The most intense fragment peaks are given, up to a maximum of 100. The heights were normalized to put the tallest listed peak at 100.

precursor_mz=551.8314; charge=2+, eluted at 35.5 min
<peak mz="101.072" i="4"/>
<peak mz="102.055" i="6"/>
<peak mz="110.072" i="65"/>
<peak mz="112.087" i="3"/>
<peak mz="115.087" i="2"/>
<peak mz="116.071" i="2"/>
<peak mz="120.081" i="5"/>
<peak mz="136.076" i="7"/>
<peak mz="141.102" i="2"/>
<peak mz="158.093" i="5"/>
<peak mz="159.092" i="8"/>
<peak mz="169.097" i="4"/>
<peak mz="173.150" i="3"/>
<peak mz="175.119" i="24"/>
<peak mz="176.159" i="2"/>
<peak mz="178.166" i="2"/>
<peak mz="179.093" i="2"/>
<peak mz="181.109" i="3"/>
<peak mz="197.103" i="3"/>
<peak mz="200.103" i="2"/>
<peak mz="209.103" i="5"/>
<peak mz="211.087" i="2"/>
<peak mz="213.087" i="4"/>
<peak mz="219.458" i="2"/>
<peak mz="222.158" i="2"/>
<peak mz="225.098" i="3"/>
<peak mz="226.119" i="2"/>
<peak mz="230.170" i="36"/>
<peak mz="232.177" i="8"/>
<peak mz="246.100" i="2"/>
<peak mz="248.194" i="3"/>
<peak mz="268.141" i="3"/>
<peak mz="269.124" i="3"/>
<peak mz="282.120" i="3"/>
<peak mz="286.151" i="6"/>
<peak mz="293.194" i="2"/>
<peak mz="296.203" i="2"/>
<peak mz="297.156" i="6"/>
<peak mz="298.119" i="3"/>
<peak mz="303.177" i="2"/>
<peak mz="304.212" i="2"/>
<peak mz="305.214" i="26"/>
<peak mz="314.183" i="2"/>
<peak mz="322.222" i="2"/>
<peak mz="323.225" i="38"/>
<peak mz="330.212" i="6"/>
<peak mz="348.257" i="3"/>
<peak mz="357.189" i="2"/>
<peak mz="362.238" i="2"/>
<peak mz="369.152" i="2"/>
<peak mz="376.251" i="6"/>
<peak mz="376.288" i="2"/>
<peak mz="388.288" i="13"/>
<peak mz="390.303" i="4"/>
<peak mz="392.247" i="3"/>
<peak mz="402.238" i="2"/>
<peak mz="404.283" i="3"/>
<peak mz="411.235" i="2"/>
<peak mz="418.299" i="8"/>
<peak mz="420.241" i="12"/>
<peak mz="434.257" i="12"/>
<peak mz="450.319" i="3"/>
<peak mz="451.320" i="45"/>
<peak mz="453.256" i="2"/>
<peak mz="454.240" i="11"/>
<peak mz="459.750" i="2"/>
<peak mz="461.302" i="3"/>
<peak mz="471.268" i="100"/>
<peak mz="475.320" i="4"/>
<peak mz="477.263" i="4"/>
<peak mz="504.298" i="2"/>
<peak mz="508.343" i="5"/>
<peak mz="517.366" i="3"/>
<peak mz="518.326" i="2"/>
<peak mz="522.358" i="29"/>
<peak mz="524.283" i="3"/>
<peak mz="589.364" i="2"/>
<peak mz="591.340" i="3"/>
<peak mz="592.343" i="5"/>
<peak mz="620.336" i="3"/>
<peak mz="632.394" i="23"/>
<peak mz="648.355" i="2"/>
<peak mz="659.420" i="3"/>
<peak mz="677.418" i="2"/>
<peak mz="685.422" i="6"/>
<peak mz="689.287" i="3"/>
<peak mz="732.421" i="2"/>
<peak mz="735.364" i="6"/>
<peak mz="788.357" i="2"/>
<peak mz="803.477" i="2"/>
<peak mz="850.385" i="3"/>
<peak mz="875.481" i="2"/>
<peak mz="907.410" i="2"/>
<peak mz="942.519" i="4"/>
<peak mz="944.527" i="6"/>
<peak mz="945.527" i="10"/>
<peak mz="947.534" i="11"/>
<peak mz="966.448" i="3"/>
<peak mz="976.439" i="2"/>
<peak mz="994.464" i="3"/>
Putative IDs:
  (tmtpro)-LVDPAQR [80%]
Matched peaks:
101.072  imm Q
112.087  imm R-NH3
158.093  y1-NH3+
175.119  y1+
286.151  y2-NH3+
297.156  int. PAQ
303.177  y2+
305.214  tag ion
357.189  y3-NH3+
390.303  a1+
418.299  b1+
453.256  y4-H2O+
454.240  y4-NH3+
471.268  y4+
517.366  b2+
632.394  b3+

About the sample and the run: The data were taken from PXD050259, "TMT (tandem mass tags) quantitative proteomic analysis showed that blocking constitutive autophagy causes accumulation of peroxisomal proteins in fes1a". This one is from Arabidopsis thaliana. Sample details: material: seedlings; medium: MS solid medium. Proteins were subjected to digestion with trypsin. Acquired on Q Exactive HF with HCD.